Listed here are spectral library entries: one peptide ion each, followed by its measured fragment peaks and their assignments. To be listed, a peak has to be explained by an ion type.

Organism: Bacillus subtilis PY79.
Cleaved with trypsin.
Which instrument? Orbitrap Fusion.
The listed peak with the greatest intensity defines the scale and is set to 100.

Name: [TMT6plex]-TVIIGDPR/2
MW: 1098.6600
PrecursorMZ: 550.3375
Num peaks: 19
112.087 1 immonium R-NH3
157.109 1 y1-H2O+
158.093 3 y1-NH3+
175.119 27 y1+
230.171 13 intact tag
254.162 5 y2-H2O+
255.146 11 y2-NH3+
272.173 100 y2+
303.224 4 a1+
331.219 17 b1+
402.293 7 a2+
412.277 3 b2-H2O+
430.288 27 b2+
515.377 5 a3+
543.373 24 b3+
628.462 1 a4+
656.457 8 b4+
713.479 5 b5+
828.505 31 b6+
Confidence: 99%

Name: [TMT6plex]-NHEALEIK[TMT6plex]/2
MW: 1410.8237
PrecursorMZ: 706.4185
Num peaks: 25
110.071 7 immonium H
230.171 100 intact tag
316.219 9 a1+
344.214 31 b1+
376.277 50 y1+
453.279 15 a2+
481.274 20 b2+
489.361 24 y2+
582.321 9 a3+
593.292 4 b3-NH3+
610.317 31 b3+
618.404 20 y3+
653.360 5 a4+
681.354 27 b4+
697.910 4 prec-NH3++
731.489 15 y4+
766.442 6 a5+
794.439 17 b5+
802.526 26 y5+
895.486 7 a6+
906.452 4 b6-NH3+
923.482 32 b6+
931.569 13 y6+
1036.565 6 b7+
1068.629 13 y7+
Confidence: 99%

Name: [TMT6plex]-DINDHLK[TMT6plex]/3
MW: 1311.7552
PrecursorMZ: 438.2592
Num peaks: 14
110.071 75 immonium H
230.171 53 intact tag
345.198 34 b1+
376.277 79 y1+
430.287 9 a2+
458.283 17 b2+
489.361 65 y2+
544.331 5 a3+
572.326 26 b3+
626.421 13 y3+
670.328 6 b4-NH3+
687.354 100 b4+
796.416 13 a5+
824.414 10 b5+
Confidence: 99%